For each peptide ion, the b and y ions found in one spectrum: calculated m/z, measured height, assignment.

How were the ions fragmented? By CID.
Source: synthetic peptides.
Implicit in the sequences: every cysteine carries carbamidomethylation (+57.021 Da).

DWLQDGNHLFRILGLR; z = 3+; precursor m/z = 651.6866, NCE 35
x=769.931 y=100 y13++
x=826.473 y=91 y14++
x=705.902 y=53 y12++
x=613.783 y=26 b10++
x=302.114 y=23 b2
x=415.198 y=6 b3
x=562.856 y=6 y9++
x=437.785 y=4 y7++
x=619.878 y=4 y10++
x=494.327 y=3 y8++
x=829.348 y=3 b7
x=364.250 y=2 y6++
x=458.309 y=2 y4
x=571.393 y=2 y5
x=748.376 y=2 b12++
x=804.918 y=2 b13++
x=889.970 y=2 b15++
x=345.224 y=1 y3
x=540.249 y=1 b9++
x=543.256 y=1 b4
x=691.834 y=1 b11++
x=966.406 y=1 b8

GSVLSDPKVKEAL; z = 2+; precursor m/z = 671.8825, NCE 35
x=643.372 y=100 y12++
x=784.420 y=28 b8
x=1140.626 y=18 b11
x=570.817 y=16 b11++
x=606.335 y=14 b12++
x=550.322 y=9 y10++
x=559.272 y=9 b6
x=986.552 y=8 y9
x=357.213 y=6 b4
x=883.488 y=6 b9
x=203.139 y=5 y2
x=460.277 y=5 y4
x=599.856 y=5 y11++
x=442.248 y=4 b9++
x=444.245 y=4 b5
x=506.295 y=4 b10++
x=1011.583 y=4 b10
x=244.129 y=3 b3
x=493.779 y=3 y9++
x=656.325 y=3 b7
x=899.520 y=3 y8
x=392.714 y=2 b8++
x=450.263 y=2 y8++
x=1099.636 y=2 y10
x=332.182 y=1 y3
x=392.750 y=1 y7++

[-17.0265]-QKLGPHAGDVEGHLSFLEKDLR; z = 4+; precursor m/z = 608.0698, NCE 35
x=715.389 y=100 b7
x=288.203 y=60 y2
x=514.947 y=34 y13+++
x=657.862 y=21 y11++
x=693.020 y=21 y19+++
x=730.715 y=19 y20+++
x=641.662 y=17 y17+++
x=949.973 y=17 b18++
x=857.942 y=15 y15++
x=887.437 y=15 b9
x=722.383 y=14 y12++
x=828.910 y=14 b16++
x=893.460 y=13 y16++
x=655.318 y=12 b13++
x=560.822 y=11 y9++
x=885.452 y=11 b17++
x=438.910 y=10 y11+++
x=629.351 y=10 y10++
x=772.410 y=10 b8
x=444.222 y=9 b9++
x=590.637 y=9 b17+++
x=660.367 y=9 y5
x=711.860 y=9 b14++
x=558.278 y=8 b11++
x=595.976 y=8 y16+++
x=353.218 y=7 b3
x=419.903 y=7 y10+++
x=644.352 y=7 b6
x=773.452 y=7 y6
x=1007.552 y=7 y8
x=493.756 y=6 b10++
x=504.280 y=6 y8++
x=531.325 y=6 y4
x=572.297 y=6 y15+++
x=674.013 y=6 y18+++
x=755.376 y=6 b15++
x=240.134 y=5 b2
x=322.679 y=5 b6++
x=403.230 y=4 y3
x=437.214 y=4 b13+++
x=460.764 y=4 y7++
x=503.920 y=4 b15+++
x=553.290 y=4 y14+++
x=586.788 y=4 b12++
x=920.520 y=4 y7
x=358.198 y=3 b7++
x=391.528 y=3 b12+++
x=410.240 y=3 b4
x=633.651 y=3 b18+++
x=773.413 y=3 y21+++
x=986.505 y=3 b10
x=1115.548 y=3 b11
x=336.522 y=2 y8+++
x=481.925 y=2 y12+++
x=507.293 y=2 b5
x=752.387 y=2 b21+++
x=1010.516 y=2 y18++
x=1120.636 y=2 y9
x=1172.569 y=2 b12
x=175.119 y=1 y1
x=258.142 y=1 b8+++
x=266.166 y=1 y4++
x=330.687 y=1 y5++
x=386.709 y=1 b8++
x=387.229 y=1 y6++
x=676.350 y=1 b19+++

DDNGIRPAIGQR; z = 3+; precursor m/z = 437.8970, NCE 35
x=541.315 y=100 y10++
x=484.293 y=40 y9++
x=399.241 y=39 y7++
x=455.783 y=27 y8++
x=321.190 y=23 y6++
x=420.204 y=23 b8++
x=360.199 y=22 y3
x=231.061 y=19 b2
x=336.159 y=10 b6++
x=473.283 y=10 y4
x=641.373 y=10 y6
x=402.126 y=8 b4
x=476.746 y=7 b9++
x=345.104 y=5 b3
x=384.685 y=5 b7++
x=515.210 y=5 b5
x=671.311 y=5 b6
x=237.145 y=4 y4++
x=598.828 y=4 y11++
x=303.178 y=2 y2
x=544.320 y=2 y5
x=569.286 y=2 b11++
x=175.119 y=1 y1
x=180.603 y=1 y3++

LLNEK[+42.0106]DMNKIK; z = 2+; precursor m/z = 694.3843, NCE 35
x=581.300 y=100 y9++
x=1241.656 y=51 b10
x=637.842 y=43 y10++
x=918.508 y=31 y7
x=1161.593 y=29 y9
x=748.402 y=28 y6
x=633.375 y=25 y5
x=640.366 y=22 b5
x=755.393 y=18 b6
x=1128.572 y=18 b9
x=502.335 y=15 y4
x=1047.550 y=15 y8
x=260.197 y=14 y2
x=317.191 y=13 y5++
x=621.332 y=13 b10++
x=470.261 y=10 b4
x=1000.477 y=10 b8
x=388.292 y=8 y3
x=564.790 y=8 b9++
x=459.758 y=7 y7++
x=886.434 y=7 b7
x=341.218 y=6 b3
x=227.175 y=5 b2
x=500.742 y=4 b8++
x=524.279 y=4 y8++
x=374.705 y=3 y6++
x=378.200 y=2 b6++

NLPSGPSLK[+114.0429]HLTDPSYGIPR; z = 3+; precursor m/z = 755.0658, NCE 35
x=1018.532 y=100 y18++
x=789.425 y=37 y7
x=737.886 y=19 b13++
x=926.489 y=19 y16++
x=970.005 y=19 y17++
x=897.979 y=6 y15++
x=904.452 y=6 y8
x=1005.500 y=6 y9

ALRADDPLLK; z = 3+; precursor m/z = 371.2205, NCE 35
x=464.267 y=100 y8++
x=470.334 y=64 y4
x=321.664 y=58 b6++
x=235.670 y=54 y4++
x=520.809 y=35 y9++
x=260.197 y=24 y2
x=147.113 y=23 y1
x=483.274 y=23 b9++
x=642.321 y=22 b6
x=293.184 y=19 y5++
x=185.128 y=16 b2
x=264.150 y=12 b5++
x=412.267 y=8 b4
x=341.230 y=7 b3
x=527.294 y=6 b5
x=585.361 y=6 y5
x=171.118 y=4 b3++
x=206.637 y=3 b4++
x=350.697 y=3 y6++
x=386.216 y=3 y7++
x=426.732 y=3 b8++
x=739.373 y=3 b7
x=187.144 y=2 y3++
x=852.457 y=2 b8
x=700.388 y=1 y6

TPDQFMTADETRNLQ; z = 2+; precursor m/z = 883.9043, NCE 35
x=810.870 y=100 b14++
x=1047.506 y=69 y9
x=1178.547 y=56 y10
x=946.459 y=42 y8
x=760.395 y=37 y6
x=754.328 y=34 b13++
x=875.422 y=32 y7
x=631.352 y=31 y5
x=1325.615 y=28 y11
x=1007.414 y=19 b9
x=589.262 y=14 b5
x=720.302 y=14 b6
x=1620.732 y=14 b14
x=530.305 y=13 y4
x=833.380 y=12 y14++
x=1393.605 y=10 b12
x=1136.456 y=9 b10
x=442.193 y=8 b4
x=727.341 y=7 y12++
x=784.854 y=7 y13++
x=1453.674 y=7 y12
x=1507.648 y=7 b13
x=697.306 y=6 b12++
x=821.350 y=6 b7
x=314.135 y=4 b3
x=1237.504 y=4 b11
x=1568.701 y=4 y13
x=892.387 y=3 b8
x=374.203 y=2 y3
x=663.311 y=2 y11++

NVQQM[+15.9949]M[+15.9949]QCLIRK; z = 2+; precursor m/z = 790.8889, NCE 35
x=684.333 y=100 y10++
x=689.413 y=45 y5
x=303.214 y=34 y2
x=620.304 y=34 y9++
x=733.867 y=31 y11++
x=1111.542 y=31 y8
x=1239.601 y=31 y9
x=717.836 y=28 b11++
x=964.507 y=28 y7
x=1278.564 y=24 b10
x=529.382 y=21 y4
x=817.471 y=21 y6
x=416.298 y=17 y3
x=764.307 y=17 b6
x=342.177 y=14 b3
x=470.236 y=14 b4
x=556.275 y=14 y8++
x=617.271 y=14 b5
x=1367.659 y=14 y10
x=1052.396 y=7 b8
x=1165.480 y=7 b9
x=1434.665 y=7 b11
x=482.757 y=3 y7++
x=892.365 y=3 b7